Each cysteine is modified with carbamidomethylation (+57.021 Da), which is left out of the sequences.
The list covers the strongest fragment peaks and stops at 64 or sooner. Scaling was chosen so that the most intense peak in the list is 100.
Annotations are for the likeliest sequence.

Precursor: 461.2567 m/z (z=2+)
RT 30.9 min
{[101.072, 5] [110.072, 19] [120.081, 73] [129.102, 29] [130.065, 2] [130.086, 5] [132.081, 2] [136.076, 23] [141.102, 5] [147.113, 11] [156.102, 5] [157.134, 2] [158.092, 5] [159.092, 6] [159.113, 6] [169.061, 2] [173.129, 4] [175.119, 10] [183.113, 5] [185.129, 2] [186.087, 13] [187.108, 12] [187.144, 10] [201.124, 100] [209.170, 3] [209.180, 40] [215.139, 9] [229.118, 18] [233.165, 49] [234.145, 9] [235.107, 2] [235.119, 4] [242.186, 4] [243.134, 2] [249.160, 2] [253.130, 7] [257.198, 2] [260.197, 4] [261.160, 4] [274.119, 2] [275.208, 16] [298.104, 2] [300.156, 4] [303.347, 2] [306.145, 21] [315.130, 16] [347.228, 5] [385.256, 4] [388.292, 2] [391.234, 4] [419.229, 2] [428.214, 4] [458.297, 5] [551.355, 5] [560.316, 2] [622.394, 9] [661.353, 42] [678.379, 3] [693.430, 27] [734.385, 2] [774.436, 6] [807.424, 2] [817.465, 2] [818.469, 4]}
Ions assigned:
101.072,immonium Q
120.081,immonium F
129.102,y1-H2O
130.086,y1-NH3
147.113,y1
233.165,a2
234.145,y2
261.160,b2
315.130,int(GQE)
347.228,y3
428.214,int(IGQE)
661.353,y6
774.436,y7
Call: FIGQELSK
Posterior probability: 95%
Modifications: none; Calculated mass: 920.4967 Da; Share of listed intensity explained: 36%; Order not fixed by the main ion series: G3-E5
Likely co-fragmented peptide: DIAAYIKK, 2+, precursor 461.27. Ions: b2 229.118, y2 275.208, b3 300.156, y3 388.292, y4 551.355, y5 622.394, y6 693.430

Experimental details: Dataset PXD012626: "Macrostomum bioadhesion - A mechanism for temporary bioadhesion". Source species: Macrostomum lignano. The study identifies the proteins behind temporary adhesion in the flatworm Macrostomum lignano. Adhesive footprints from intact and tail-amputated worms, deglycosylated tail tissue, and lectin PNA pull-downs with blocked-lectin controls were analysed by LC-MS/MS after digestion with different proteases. Recorded for this sample: strain: DV1; material: tail tissue; extract: deglycosylated. Protein digestion was performed with trypsin. Fragmentation: HCD; instrument: Q Exactive.